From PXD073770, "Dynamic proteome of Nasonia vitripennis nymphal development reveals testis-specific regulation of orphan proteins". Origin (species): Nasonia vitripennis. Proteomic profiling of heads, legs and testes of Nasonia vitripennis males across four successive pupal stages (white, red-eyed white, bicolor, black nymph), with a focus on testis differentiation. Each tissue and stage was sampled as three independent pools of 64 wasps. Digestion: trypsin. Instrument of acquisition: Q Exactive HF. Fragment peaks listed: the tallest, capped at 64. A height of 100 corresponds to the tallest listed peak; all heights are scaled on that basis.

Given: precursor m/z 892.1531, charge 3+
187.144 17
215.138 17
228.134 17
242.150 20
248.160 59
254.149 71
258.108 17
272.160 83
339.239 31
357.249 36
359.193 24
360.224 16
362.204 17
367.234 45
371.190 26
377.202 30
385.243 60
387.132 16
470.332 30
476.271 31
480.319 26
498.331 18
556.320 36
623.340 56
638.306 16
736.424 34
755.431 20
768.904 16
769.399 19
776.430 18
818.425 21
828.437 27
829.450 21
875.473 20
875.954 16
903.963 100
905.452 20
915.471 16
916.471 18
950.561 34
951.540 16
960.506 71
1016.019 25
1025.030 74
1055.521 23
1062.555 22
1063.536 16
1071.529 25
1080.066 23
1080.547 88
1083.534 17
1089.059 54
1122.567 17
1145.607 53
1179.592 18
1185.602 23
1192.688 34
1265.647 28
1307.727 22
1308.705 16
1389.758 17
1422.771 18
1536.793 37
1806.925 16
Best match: LGTLLQEIGNVNDDGGKTIIFVETK (90%)
Modifications: none; Monoisotopic mass: 2673.4225 Da; Error: +5.6 ppm; Matched intensity: 72%; Backbone bonds with an ion: 17 of 24; Protein: RNA helicase (100119520, A0A7M7QJ42); Protein's organism: Nasonia vitripennis; Precursor neutral mass: 2673.437 Da
What each peak is: 903.963 [y17^2+]; 1080.547 [y20-NH3^2+]; 272.160 [b3]; 1025.030 [y19^2+]; 254.149 [b3-H2O]; 960.506 [y18^2+]; 385.243 [b4]; 248.160 [y2]; 623.340 [y5]; 1089.059 [y20^2+]; 1145.607 [y21^2+]; 367.234 [b4-H2O]; 1536.793 [y14]; 357.249 [a4]; 736.424 [y6]; 950.561 [y8]; 1192.688 [y11]; 476.271 [y4]; 377.202 [y3]; 470.332 [a5]; 480.319 [b5-H2O]; 371.190 [int(LQE)]; 1016.019 [y19-H2O^2+]; 359.193 [y3-H2O]; 1080.066 [y20-H2O^2+]; 1307.727 [y12]; 818.425 [y15^2+]; 242.150 [int(LQ)]; 755.431 [b7]; 769.399 [y14^2+ 13C]; 1422.771 [y13]; 498.331 [b5]; 215.138 [int(TL)]; 187.144 [int(TL-CO)]; 258.108 [int(QE)]; 1806.925 [y17]; 768.904 [y14^2+]